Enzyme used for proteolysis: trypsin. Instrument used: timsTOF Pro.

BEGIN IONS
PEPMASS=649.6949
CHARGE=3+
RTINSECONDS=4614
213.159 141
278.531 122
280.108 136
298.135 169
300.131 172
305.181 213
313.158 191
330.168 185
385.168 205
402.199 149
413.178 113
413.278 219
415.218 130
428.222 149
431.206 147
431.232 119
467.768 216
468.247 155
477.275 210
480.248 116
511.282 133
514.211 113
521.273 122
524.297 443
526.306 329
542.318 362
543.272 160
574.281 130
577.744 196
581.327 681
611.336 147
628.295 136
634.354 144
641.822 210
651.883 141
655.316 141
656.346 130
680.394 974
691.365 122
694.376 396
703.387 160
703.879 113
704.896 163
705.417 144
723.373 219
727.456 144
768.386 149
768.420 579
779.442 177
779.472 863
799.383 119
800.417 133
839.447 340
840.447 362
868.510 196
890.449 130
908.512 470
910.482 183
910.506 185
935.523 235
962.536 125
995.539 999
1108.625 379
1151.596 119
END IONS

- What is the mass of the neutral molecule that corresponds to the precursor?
  The neutral mass is 1946.063 Da, from (m/z − 1.00728) × 3.

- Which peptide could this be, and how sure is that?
  IVLSEPEALSEVVIYTGK
Confidence: 0.99
Runners-up: none close

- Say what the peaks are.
  213.159,b2
305.181,y3
330.168,internal-LSE
413.278,b4
415.218,internal-SEVV
468.247,y4
542.318,b5
581.327,y5
680.394,y6
694.376,y13-H2O²⁺
703.387,y13²⁺
768.420,b7
779.472,y7
839.447,b8
840.447,b8 iso1
908.512,y8
995.539,y9
1108.625,y10

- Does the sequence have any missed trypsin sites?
  No, none.

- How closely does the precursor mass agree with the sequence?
  Referenced to the computed m/z of 649.6943, the error is +0.9 ppm.